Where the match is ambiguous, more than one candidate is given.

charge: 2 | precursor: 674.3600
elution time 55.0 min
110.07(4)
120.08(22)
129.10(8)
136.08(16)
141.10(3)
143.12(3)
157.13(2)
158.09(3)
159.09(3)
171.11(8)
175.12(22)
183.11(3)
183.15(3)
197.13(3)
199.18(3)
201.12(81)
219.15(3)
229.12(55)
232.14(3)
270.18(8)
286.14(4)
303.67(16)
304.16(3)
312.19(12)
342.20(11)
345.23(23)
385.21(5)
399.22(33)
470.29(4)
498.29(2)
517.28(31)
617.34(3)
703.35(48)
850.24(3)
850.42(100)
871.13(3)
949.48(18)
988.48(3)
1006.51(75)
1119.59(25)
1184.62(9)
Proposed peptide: DILGVFWGDAVR
Confidence in the match: 99%
Mods: none
Chemical formula: C63H94N16O17
Calculated monoisotopic mass: 1346.6983 Da
Intensity explained: 84%
Cleavages seen: 8 of 11
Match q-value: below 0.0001
Fragment matches: y7+ 850.42, a2+ 201.12, y9+ 1006.51, b2+ 229.12, y6+ 703.35, b4+ 399.22, y5+ 517.28, y10+ 1119.59, y3+ 345.23, y1+ 175.12, imm F 120.08, y8+ 949.48, b3+ 342.20, internal-LG 171.11, internal-LGV 270.18, internal-DAV 286.14, imm W 159.09, internal-LG-CO 143.12, y1-NH3+ 158.09, b5+ 498.29

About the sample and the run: The sample analysed here came from Burkholderia sp. H5.7(2011). Conditions of this sample: strain: SRS-46; genome: SAMN08567954; material: cells; treatment: untreated (no uranium); dose: 0 µM uranium; time: 1 day; medium: 4 M medium with 0.04% yeast extract. The protease used was trypsin. The mass spectrometer was Q Exactive.